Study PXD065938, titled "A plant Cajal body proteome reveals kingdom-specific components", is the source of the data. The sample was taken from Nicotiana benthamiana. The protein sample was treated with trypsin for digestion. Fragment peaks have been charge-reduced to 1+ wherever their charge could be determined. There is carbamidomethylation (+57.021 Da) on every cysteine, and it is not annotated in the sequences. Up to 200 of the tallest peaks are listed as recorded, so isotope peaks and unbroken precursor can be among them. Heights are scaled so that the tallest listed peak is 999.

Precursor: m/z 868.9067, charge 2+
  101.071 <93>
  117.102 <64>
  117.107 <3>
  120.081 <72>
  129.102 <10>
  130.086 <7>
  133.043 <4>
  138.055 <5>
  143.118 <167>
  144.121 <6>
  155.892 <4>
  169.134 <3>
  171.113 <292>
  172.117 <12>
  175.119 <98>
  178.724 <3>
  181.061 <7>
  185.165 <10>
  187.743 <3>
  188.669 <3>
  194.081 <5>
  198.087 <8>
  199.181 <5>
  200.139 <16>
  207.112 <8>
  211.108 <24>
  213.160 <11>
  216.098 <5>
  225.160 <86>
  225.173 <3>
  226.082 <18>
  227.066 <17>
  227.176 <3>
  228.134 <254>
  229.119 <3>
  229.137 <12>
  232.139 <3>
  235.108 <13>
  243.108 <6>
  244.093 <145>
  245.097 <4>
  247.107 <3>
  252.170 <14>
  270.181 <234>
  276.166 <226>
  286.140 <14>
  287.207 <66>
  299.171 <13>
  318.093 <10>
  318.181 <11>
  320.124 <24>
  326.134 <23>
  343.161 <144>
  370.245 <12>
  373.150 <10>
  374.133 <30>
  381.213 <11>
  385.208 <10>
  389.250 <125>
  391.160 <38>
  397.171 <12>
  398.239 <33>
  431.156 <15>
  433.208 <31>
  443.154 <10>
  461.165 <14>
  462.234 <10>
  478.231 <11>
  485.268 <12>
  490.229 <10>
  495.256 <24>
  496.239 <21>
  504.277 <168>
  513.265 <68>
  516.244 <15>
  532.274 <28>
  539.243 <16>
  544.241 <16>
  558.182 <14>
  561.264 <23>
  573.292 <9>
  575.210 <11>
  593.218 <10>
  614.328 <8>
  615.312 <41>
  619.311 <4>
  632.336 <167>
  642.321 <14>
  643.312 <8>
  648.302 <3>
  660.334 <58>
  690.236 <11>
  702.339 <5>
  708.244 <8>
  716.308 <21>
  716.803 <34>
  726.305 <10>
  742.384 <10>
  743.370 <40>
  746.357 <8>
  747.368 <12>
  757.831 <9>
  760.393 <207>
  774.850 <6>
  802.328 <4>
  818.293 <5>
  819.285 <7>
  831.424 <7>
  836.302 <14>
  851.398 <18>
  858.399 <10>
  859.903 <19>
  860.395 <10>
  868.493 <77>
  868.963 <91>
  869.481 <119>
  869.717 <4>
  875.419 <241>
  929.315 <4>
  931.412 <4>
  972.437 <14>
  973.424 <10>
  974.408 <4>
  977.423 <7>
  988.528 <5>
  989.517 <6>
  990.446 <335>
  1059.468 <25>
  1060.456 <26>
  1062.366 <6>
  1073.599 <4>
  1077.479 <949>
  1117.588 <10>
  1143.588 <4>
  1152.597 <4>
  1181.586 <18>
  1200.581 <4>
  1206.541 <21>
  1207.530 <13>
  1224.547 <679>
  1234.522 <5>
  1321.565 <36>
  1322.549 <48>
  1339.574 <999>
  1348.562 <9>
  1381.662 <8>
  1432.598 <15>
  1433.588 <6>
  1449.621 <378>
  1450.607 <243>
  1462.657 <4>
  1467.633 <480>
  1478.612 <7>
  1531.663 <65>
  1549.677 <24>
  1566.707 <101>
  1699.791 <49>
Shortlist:
* GLVQDFSDDQQDITR (prob. 0.99)
Mods: none | Calculated monoisotopic mass: 1735.8013 Da | Share of listed intensity explained: 84% | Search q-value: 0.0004 | Neutral mass: 1735.799 Da
Assigned peaks: immonium Q = 101.071 | immonium F = 120.081 | a(2) = 143.118 | a(2)+i = 144.121 | b(2) = 171.113 | b(2)+i = 172.117 | y(1) = 175.119 | int. LV-CO = 185.165 | int. VQ-CO = 200.139 | int. FS-CO = 207.112 | int. LV = 213.160 | int. QD-CO = 216.098 | int. VQ = 228.134 | int. DI = 229.119 | int. VQ+i = 229.137 | int. FS = 235.108 | int. QD = 244.093 | int. QD+i = 245.097 | b(3)-H2O = 252.170 | b(3) = 270.181 | y(2) = 276.166 | int. SDD = 318.093 | int. VQD = 343.161 | a(4) = 370.245 | b(4)-NH3 = 381.213 | y(3) = 389.250 | int. QDF = 391.160 | b(4) = 398.239 | a(5) = 485.268 | int. VQDF = 490.229 | b(5)-H2O = 495.256 | b(5)-NH3 = 496.239 | y(4) = 504.277 | b(5) = 513.265 | y(9)^2 = 539.243 | y(5)-H2O = 614.328 | y(5)-NH3 = 615.312 | y(5) = 632.336 | b(6)-H2O = 642.321 | b(6)-NH3 = 643.312 | b(6) = 660.334 | y(6)-H2O = 742.384 | y(6)-NH3 = 743.370 | b(7) = 747.368 | y(6) = 760.393 | y(13)-H2O^2 = 774.850 | y(7)-NH3 = 858.399 | parent-H2O^2 = 859.903 | y(7) = 875.419 | y(8)-H2O = 972.437 | y(8)-NH3 = 973.424 | b(9) = 977.423 | y(8) = 990.446 | y(9)-H2O = 1059.468 | y(9)-NH3 = 1060.456 | y(9) = 1077.479 | y(10)-H2O = 1206.541 | y(10) = 1224.547 | y(11)-H2O = 1321.565 | y(11)-NH3 = 1322.549 | y(11) = 1339.574 | b(12) = 1348.562 | y(12)-H2O = 1449.621 | y(12)-NH3 = 1450.607 | y(12) = 1467.633 | y(13)-NH3 = 1549.677 | y(13) = 1566.707